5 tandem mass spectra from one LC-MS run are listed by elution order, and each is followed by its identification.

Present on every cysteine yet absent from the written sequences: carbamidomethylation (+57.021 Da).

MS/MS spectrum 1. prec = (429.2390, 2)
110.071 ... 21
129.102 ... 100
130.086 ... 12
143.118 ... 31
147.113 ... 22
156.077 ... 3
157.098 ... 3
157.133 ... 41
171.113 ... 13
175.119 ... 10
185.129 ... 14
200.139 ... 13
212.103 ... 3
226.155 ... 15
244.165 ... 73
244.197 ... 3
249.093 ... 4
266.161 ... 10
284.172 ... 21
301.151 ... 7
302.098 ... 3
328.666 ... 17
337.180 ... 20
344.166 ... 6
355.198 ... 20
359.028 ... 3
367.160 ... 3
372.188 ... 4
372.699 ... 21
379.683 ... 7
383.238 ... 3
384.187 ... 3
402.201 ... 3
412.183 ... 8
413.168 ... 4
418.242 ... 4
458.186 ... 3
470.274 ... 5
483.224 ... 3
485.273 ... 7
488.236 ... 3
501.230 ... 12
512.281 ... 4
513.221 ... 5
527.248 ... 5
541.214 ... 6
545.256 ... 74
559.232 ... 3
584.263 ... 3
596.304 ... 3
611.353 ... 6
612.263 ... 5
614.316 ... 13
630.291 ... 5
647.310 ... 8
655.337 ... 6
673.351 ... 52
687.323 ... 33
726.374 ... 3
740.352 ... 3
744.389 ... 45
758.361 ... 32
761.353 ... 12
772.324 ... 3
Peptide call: LAKGDEPK
Conf.: 0.99
Bonds covered: 7 of 7
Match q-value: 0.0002
Residues the ladder does not order: none
What each peak is:
110.071 ... 21 n/a
129.102 ... 100 y1-H2O
130.086 ... 12 y1-NH3
143.118 ... 31 n/a
147.113 ... 22 y1
156.077 ... 3 n/a
157.098 ... 3 n/a
157.133 ... 41 a2
171.113 ... 13 n/a
175.119 ... 10 n/a
185.129 ... 14 b2
200.139 ... 13 AK internal
212.103 ... 3 n/a
226.155 ... 15 y2-H2O
244.165 ... 73 y2
244.197 ... 3 n/a
249.093 ... 4 n/a
266.161 ... 10 n/a
284.172 ... 21 n/a
301.151 ... 7 KGD internal
302.098 ... 3 GDE internal
328.666 ... 17 y6-NH3^2+
337.180 ... 20 y6^2+
344.166 ... 6 n/a
355.198 ... 20 y3-H2O
359.028 ... 3 n/a
367.160 ... 3 n/a
372.188 ... 4 AKGD internal
372.699 ... 21 y7^2+
379.683 ... 7 n/a
383.238 ... 3 n/a
384.187 ... 3 n/a
402.201 ... 3 n/a
412.183 ... 8 n/a
413.168 ... 4 n/a
418.242 ... 4 n/a
458.186 ... 3 n/a
470.274 ... 5 n/a
483.224 ... 3 n/a
485.273 ... 7 b5
488.236 ... 3 y4
501.230 ... 12 n/a
512.281 ... 4 n/a
513.221 ... 5 n/a
527.248 ... 5 y5-H2O
541.214 ... 6 n/a
545.256 ... 74 y5
559.232 ... 3 n/a
584.263 ... 3 n/a
596.304 ... 3 b6-H2O
611.353 ... 6 n/a
612.263 ... 5 n/a
614.316 ... 13 b6
630.291 ... 5 n/a
647.310 ... 8 n/a
655.337 ... 6 y6-H2O
673.351 ... 52 y6
687.323 ... 33 n/a
726.374 ... 3 y7-H2O
740.352 ... 3 n/a
744.389 ... 45 y7
758.361 ... 32 n/a
761.353 ... 12 n/a
772.324 ... 3 n/a

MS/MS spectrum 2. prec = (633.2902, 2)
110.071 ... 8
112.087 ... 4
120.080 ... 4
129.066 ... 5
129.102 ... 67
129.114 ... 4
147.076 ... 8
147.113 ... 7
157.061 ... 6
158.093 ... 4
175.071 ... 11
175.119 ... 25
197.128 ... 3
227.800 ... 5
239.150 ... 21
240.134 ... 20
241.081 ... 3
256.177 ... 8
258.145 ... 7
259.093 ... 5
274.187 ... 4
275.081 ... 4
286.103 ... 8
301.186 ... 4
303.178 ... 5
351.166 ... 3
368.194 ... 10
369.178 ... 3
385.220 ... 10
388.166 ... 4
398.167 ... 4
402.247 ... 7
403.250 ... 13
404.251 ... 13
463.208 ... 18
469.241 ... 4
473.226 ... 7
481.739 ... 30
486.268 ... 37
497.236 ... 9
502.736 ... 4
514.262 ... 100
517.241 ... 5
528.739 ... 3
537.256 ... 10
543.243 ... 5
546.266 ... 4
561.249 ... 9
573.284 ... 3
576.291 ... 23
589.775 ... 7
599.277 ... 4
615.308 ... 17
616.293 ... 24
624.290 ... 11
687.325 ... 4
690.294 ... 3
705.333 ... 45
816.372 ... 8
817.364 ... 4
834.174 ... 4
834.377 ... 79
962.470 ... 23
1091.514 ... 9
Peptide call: SSEKEELCQR
Conf.: 0.99
Bonds covered: 9 of 9
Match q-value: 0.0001
Residues the ladder does not order: none
What each peak is:
110.071 ... 8 n/a
112.087 ... 4 immonium R-NH3
120.080 ... 4 n/a
129.066 ... 5 n/a
129.102 ... 67 n/a
129.114 ... 4 immonium R
147.076 ... 8 a2
147.113 ... 7 n/a
157.061 ... 6 b2-H2O
158.093 ... 4 y1-NH3
175.071 ... 11 b2
175.119 ... 25 y1
197.128 ... 3 n/a
227.800 ... 5 n/a
239.150 ... 21 n/a
240.134 ... 20 EK-H2O internal
241.081 ... 3 EE-H2O internal
256.177 ... 8 n/a
258.145 ... 7 EK internal
259.093 ... 5 EE internal
274.187 ... 4 n/a
275.081 ... 4 n/a
286.103 ... 8 b3-H2O
301.186 ... 4 n/a
303.178 ... 5 y2
351.166 ... 3 n/a
368.194 ... 10 n/a
369.178 ... 3 n/a
385.220 ... 10 n/a
388.166 ... 4 n/a
398.167 ... 4 n/a
402.247 ... 7 n/a
403.250 ... 13 n/a
404.251 ... 13 n/a
463.208 ... 18 y3
469.241 ... 4 n/a
473.226 ... 7 y7-NH3^2+
481.739 ... 30 y7^2+
486.268 ... 37 n/a
497.236 ... 9 n/a
502.736 ... 4 n/a
514.262 ... 100 n/a
517.241 ... 5 n/a
528.739 ... 3 n/a
537.256 ... 10 y8-H2O^2+
543.243 ... 5 b5-H2O
546.266 ... 4 y8^2+
561.249 ... 9 b5
573.284 ... 3 n/a
576.291 ... 23 y4
589.775 ... 7 y9^2+
599.277 ... 4 n/a
615.308 ... 17 n/a
616.293 ... 24 n/a
624.290 ... 11 p-H2O^2+
687.325 ... 4 y5-H2O
690.294 ... 3 b6
705.333 ... 45 y5
816.372 ... 8 y6-H2O
817.364 ... 4 n/a
834.174 ... 4 n/a
834.377 ... 79 y6
962.470 ... 23 y7
1091.514 ... 9 y8

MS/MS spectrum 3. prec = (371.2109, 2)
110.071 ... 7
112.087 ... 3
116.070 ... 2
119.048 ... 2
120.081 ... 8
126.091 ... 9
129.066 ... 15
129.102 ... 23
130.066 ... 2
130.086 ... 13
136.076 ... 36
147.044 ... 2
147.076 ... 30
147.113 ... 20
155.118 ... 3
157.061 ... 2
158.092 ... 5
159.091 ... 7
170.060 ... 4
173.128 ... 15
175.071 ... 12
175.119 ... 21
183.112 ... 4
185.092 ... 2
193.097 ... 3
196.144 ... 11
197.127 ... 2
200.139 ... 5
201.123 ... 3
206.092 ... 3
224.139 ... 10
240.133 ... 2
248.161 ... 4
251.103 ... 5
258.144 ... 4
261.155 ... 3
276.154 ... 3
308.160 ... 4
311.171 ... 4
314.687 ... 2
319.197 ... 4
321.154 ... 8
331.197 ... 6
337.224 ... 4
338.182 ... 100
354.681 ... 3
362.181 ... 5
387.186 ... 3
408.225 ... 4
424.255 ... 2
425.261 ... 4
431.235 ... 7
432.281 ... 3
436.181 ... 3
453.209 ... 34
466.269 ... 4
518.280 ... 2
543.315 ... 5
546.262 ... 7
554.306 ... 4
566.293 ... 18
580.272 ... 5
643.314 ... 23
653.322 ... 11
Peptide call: [Acetyl]-APVGVEK
Conf.: 0.90
Bonds covered: 3 of 6
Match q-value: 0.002
Residues the ladder does not order: P2-V5
What each peak is:
110.071 ... 7 n/a
112.087 ... 3 n/a
116.070 ... 2 n/a
119.048 ... 2 n/a
120.081 ... 8 n/a
126.091 ... 9 n/a
129.066 ... 15 n/a
129.102 ... 23 y1-H2O
130.066 ... 2 n/a
130.086 ... 13 y1-NH3
136.076 ... 36 n/a
147.044 ... 2 n/a
147.076 ... 30 n/a
147.113 ... 20 y1
155.118 ... 3 n/a
157.061 ... 2 n/a
158.092 ... 5 n/a
159.091 ... 7 n/a
170.060 ... 4 n/a
173.128 ... 15 n/a
175.071 ... 12 n/a
175.119 ... 21 n/a
183.112 ... 4 a2
185.092 ... 2 n/a
193.097 ... 3 b2-H2O
196.144 ... 11 n/a
197.127 ... 2 n/a
200.139 ... 5 n/a
201.123 ... 3 n/a
206.092 ... 3 n/a
224.139 ... 10 n/a
240.133 ... 2 n/a
248.161 ... 4 n/a
251.103 ... 5 n/a
258.144 ... 4 y2-H2O
261.155 ... 3 n/a
276.154 ... 3 y2
308.160 ... 4 n/a
311.171 ... 4 n/a
314.687 ... 2 y6^2+
319.197 ... 4 n/a
321.154 ... 8 n/a
331.197 ... 6 n/a
337.224 ... 4 n/a
338.182 ... 100 n/a
354.681 ... 3 n/a
362.181 ... 5 n/a
387.186 ... 3 n/a
408.225 ... 4 n/a
424.255 ... 2 n/a
425.261 ... 4 n/a
431.235 ... 7 n/a
432.281 ... 3 n/a
436.181 ... 3 n/a
453.209 ... 34 n/a
466.269 ... 4 b5
518.280 ... 2 n/a
543.315 ... 5 n/a
546.262 ... 7 n/a
554.306 ... 4 n/a
566.293 ... 18 n/a
580.272 ... 5 n/a
643.314 ... 23 n/a
653.322 ... 11 n/a

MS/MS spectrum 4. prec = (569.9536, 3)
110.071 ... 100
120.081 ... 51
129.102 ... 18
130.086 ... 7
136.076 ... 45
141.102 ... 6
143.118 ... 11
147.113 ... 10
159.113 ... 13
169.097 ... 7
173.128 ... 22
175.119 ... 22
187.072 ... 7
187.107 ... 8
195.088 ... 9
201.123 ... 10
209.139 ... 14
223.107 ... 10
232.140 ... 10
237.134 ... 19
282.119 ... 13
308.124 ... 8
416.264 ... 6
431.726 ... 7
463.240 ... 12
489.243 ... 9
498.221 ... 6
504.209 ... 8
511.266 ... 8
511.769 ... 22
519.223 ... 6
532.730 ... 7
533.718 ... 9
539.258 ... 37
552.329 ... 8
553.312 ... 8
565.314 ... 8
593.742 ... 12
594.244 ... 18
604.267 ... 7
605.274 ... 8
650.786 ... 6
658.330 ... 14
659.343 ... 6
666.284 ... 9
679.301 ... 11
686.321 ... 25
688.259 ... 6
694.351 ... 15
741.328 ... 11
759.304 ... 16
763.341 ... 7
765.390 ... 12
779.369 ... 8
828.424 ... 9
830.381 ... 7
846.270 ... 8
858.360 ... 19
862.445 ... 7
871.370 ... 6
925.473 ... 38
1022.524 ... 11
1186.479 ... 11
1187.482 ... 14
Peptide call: HVSSGAFPPSTNEHLK
Conf.: 0.90
Bonds covered: 6 of 15
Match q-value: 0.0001
Residues the ladder does not order: H1-V2, S3-A6, S10-L15
What each peak is:
110.071 ... 100 immonium H
120.081 ... 51 immonium F
129.102 ... 18 y1-H2O
130.086 ... 7 y1-NH3
136.076 ... 45 n/a
141.102 ... 6 n/a
143.118 ... 11 n/a
147.113 ... 10 y1
159.113 ... 13 n/a
169.097 ... 7 n/a
173.128 ... 22 n/a
175.119 ... 22 n/a
187.072 ... 7 n/a
187.107 ... 8 n/a
195.088 ... 9 n/a
201.123 ... 10 n/a
209.139 ... 14 a2
223.107 ... 10 n/a
232.140 ... 10 n/a
237.134 ... 19 b2
282.119 ... 13 n/a
308.124 ... 8 n/a
416.264 ... 6 n/a
431.726 ... 7 n/a
463.240 ... 12 y8^2+
489.243 ... 9 n/a
498.221 ... 6 n/a
504.209 ... 8 n/a
511.266 ... 8 a6
511.769 ... 22 y9^2+
519.223 ... 6 n/a
532.730 ... 7 n/a
533.718 ... 9 n/a
539.258 ... 37 b6
552.329 ... 8 n/a
553.312 ... 8 n/a
565.314 ... 8 n/a
593.742 ... 12 n/a
594.244 ... 18 n/a
604.267 ... 7 n/a
605.274 ... 8 n/a
650.786 ... 6 n/a
658.330 ... 14 a7
659.343 ... 6 n/a
666.284 ... 9 PSTNEH internal
679.301 ... 11 n/a
686.321 ... 25 b7
688.259 ... 6 n/a
694.351 ... 15 n/a
741.328 ... 11 n/a
759.304 ... 16 n/a
763.341 ... 7 n/a
765.390 ... 12 n/a
779.369 ... 8 n/a
828.424 ... 9 y7
830.381 ... 7 n/a
846.270 ... 8 n/a
858.360 ... 19 n/a
862.445 ... 7 n/a
871.370 ... 6 n/a
925.473 ... 38 y8
1022.524 ... 11 y9
1186.479 ... 11 n/a
1187.482 ... 14 n/a

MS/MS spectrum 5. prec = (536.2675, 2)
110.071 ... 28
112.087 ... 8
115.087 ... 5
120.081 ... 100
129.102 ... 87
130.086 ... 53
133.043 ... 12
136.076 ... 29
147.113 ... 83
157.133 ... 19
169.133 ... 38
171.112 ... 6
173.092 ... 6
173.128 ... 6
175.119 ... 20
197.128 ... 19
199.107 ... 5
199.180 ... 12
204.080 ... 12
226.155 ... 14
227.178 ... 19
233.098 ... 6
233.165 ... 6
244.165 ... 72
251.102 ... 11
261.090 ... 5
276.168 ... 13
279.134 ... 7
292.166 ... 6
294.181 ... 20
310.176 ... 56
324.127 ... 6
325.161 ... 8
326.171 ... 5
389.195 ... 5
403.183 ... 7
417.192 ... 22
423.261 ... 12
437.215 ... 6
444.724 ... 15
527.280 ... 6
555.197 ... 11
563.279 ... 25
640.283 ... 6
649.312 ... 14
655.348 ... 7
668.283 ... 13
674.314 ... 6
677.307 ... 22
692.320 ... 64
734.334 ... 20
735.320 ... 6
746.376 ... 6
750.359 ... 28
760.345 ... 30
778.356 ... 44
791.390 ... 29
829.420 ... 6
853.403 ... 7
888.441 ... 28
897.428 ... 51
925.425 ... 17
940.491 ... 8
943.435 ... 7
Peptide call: MERPYTFK
Conf.: 0.99
Bonds covered: 6 of 7
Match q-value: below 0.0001
Residues the ladder does not order: P4-Y5
What each peak is:
110.071 ... 28 n/a
112.087 ... 8 immonium R-NH3
115.087 ... 5 n/a
120.081 ... 100 immonium F
129.102 ... 87 y1-H2O
130.086 ... 53 y1-NH3
133.043 ... 12 n/a
136.076 ... 29 immonium Y
147.113 ... 83 y1
157.133 ... 19 n/a
169.133 ... 38 n/a
171.112 ... 6 n/a
173.092 ... 6 n/a
173.128 ... 6 n/a
175.119 ... 20 n/a
197.128 ... 19 n/a
199.107 ... 5 n/a
199.180 ... 12 n/a
204.080 ... 12 n/a
226.155 ... 14 n/a
227.178 ... 19 n/a
233.098 ... 6 a2
233.165 ... 6 n/a
244.165 ... 72 n/a
251.102 ... 11 n/a
261.090 ... 5 b2
276.168 ... 13 n/a
279.134 ... 7 n/a
292.166 ... 6 n/a
294.181 ... 20 y2
310.176 ... 56 n/a
324.127 ... 6 n/a
325.161 ... 8 n/a
326.171 ... 5 n/a
389.195 ... 5 a3
403.183 ... 7 n/a
417.192 ... 22 b3
423.261 ... 12 n/a
437.215 ... 6 n/a
444.724 ... 15 n/a
527.280 ... 6 n/a
555.197 ... 11 n/a
563.279 ... 25 n/a
640.283 ... 6 n/a
649.312 ... 14 a5
655.348 ... 7 y5
668.283 ... 13 n/a
674.314 ... 6 n/a
677.307 ... 22 b5
692.320 ... 64 n/a
734.334 ... 20 n/a
735.320 ... 6 n/a
746.376 ... 6 n/a
750.359 ... 28 a6
760.345 ... 30 b6-H2O
778.356 ... 44 b6
791.390 ... 29 n/a
829.420 ... 6 n/a
853.403 ... 7 n/a
888.441 ... 28 n/a
897.428 ... 51 a7
925.425 ... 17 b7
940.491 ... 8 y7
943.435 ... 7 n/a

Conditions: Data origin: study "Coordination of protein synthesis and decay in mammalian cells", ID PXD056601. Sampled organism(s): Mus musculus. Proteins were digested with trypsin. The peptide ions were fragmented by HCD; the mass spectrometer was Orbitrap Exploris 480.